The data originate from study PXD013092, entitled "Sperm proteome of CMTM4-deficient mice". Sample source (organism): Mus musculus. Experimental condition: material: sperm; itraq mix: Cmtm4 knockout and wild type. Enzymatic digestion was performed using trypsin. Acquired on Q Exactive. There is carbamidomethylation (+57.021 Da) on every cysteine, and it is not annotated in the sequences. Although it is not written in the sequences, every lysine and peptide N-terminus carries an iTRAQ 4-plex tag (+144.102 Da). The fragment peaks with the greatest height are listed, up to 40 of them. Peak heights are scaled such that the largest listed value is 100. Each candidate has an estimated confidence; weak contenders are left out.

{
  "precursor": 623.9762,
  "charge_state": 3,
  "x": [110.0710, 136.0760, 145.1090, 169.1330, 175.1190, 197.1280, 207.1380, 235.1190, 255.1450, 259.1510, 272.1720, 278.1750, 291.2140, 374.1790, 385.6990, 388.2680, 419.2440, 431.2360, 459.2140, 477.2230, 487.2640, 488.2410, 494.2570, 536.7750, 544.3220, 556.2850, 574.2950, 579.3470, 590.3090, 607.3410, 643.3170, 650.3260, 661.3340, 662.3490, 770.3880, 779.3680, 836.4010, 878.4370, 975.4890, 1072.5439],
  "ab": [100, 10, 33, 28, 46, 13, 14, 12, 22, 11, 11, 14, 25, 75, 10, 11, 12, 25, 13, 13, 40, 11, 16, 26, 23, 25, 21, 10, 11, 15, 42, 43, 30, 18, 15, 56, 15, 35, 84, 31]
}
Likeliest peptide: NDISSHPPVEGSYAPR
Match confidence: 0.99
Mass error: -3.8 ppm
Backbone bonds with an ion: 12 of 15
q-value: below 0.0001
Protein: Staphylococcal nuclease domain-containing protein 1 (Snd1, Q78PY7)
Species: Mus musculus
Neutral mass: 1868.907 Da
Order not shown by the fragments: G11-A14
Matched peaks:
175.12	y_1
272.17	y_2
650.33	y_6
779.37	y_7
878.44	y_8
975.49	y_9
1072.54	y_10
536.78	y_10++
259.15	b_1
374.18	b_2
487.26	b_3
574.30	b_4
661.33	b_5
255.15	y_2-NH3
556.29	b_4-H2O
643.32	b_5-H2O
169.13	internal PV-CO
197.13	internal PV
235.12	internal HP
110.07	imm. H
136.08	imm. Y
145.11	cleaved tag